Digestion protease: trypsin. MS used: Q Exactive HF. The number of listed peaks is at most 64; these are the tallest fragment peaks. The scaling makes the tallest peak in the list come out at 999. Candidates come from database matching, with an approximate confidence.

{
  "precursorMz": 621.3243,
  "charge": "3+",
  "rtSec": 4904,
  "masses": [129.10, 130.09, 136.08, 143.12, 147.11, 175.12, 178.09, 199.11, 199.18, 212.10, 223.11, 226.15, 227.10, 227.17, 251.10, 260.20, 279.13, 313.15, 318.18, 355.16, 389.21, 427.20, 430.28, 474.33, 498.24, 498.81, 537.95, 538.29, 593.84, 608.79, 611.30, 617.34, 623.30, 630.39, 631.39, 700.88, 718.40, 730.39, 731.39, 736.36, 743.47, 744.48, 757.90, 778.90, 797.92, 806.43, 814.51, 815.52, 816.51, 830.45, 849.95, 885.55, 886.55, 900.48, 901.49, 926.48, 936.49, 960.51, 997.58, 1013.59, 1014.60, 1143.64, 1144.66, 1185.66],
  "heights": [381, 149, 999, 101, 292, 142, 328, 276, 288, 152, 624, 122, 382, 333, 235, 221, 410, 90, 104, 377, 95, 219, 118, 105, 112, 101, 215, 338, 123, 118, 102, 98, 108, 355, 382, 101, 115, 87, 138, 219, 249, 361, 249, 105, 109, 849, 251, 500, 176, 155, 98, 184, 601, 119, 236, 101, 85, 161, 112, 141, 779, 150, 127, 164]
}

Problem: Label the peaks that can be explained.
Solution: 147.11 -> y1 +K, 260.20 -> y2 +L, 474.33 -> y4 +TI, 718.40 -> y6 +ED, 960.51 -> y8 +EI, 1185.66 -> y10 +PK, 700.88 -> y12++ +TN, 757.90 -> y13++ +N, 806.43 -> y14++ +P, 537.95 -> y14+++, 849.95 -> y15++ +S, 251.10 -> b2 +YS, 129.10 -> y1-H2O, 130.09 -> y1-NH3, 797.92 -> y14-NH3++, 223.11 -> a2, 313.15 -> internal-PNT, 136.08 -> Imm-Y, 538.29 -> y14+++ 13C

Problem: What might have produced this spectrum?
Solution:
  YSPNTNPKEIEDTILK [99%]